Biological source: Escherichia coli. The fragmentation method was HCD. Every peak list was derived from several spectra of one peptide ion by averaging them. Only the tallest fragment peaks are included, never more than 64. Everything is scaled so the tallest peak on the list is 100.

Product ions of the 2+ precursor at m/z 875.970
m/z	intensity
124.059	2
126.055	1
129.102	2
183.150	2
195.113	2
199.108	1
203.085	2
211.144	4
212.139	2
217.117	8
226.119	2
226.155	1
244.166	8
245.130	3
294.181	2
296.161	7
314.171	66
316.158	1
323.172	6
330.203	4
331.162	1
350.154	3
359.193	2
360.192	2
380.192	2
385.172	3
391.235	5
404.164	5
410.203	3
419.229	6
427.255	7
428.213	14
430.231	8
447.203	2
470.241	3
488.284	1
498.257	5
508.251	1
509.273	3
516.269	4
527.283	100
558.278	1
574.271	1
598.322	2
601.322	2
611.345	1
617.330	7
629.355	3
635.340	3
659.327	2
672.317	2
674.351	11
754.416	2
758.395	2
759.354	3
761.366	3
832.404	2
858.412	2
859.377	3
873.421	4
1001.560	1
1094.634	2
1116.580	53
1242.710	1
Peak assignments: 129.10 [y1-H2O], 217.12 [y2-NH3], 331.16 [y3-NH3], 380.19 [b3], 430.23 [y4-NH3], 508.25 [b4], 617.33 [b10 2+], 758.40 [y7-NH3], 1001.56 [y9]
First choice: LEHQLQ[Deamidated]LLQEAVNSK (weak); else LEHQ[Deamidated]LQLLQEAVNSK (very weak); else LEHQLQLLQ[Deamidated]EAVNSK (very weak)
Localization is not certain.
Species: Escherichia coli